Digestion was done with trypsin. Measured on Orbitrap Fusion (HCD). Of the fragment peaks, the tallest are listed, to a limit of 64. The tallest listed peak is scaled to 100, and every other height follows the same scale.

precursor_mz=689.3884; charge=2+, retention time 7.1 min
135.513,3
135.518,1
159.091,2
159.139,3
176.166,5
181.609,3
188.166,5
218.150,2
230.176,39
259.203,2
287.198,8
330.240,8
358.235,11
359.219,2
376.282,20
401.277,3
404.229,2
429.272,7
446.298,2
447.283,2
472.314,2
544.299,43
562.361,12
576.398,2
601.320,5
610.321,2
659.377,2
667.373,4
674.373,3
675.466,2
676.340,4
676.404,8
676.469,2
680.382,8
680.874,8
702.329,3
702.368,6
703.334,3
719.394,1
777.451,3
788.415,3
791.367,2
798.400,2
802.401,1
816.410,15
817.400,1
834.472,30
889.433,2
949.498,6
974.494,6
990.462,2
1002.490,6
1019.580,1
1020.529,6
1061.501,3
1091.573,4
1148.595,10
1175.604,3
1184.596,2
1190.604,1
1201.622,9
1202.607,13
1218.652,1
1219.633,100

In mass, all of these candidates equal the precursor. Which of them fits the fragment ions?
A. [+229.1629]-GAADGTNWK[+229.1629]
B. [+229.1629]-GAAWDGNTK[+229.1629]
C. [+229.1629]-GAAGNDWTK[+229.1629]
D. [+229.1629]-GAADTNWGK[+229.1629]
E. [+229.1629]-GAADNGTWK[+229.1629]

Answer: A ([+229.1629]-GAADGTNWK[+229.1629]). Counting the matched b and y ions gives 15 for A, 7 for B, 7 for C, 9 for D and 11 for E.

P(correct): 0.99
Marked peaks: {"376.282": "y(1)", "562.361": "y(2)", "676.404": "y(3)", "777.451": "y(4)", "834.472": "y(5)", "949.498": "y(6)", "1020.529": "y(7)", "1091.573": "y(8)", "287.198": "b(1)", "358.235": "b(2)", "429.272": "b(3)", "544.299": "b(4)", "601.320": "b(5)", "702.368": "b(6)", "816.410": "b(7)", "1002.490": "b(8)", "659.377": "y(3)-17", "798.400": "b(7)-18", "259.203": "a(1)", "330.240": "a(2)", "401.277": "a(3)", "674.373": "a(6)", "788.415": "a(7)", "974.494": "a(8)", "680.382": "precursor-18^2+", "680.874": "precursor-17^2+", "159.091": "imm W"}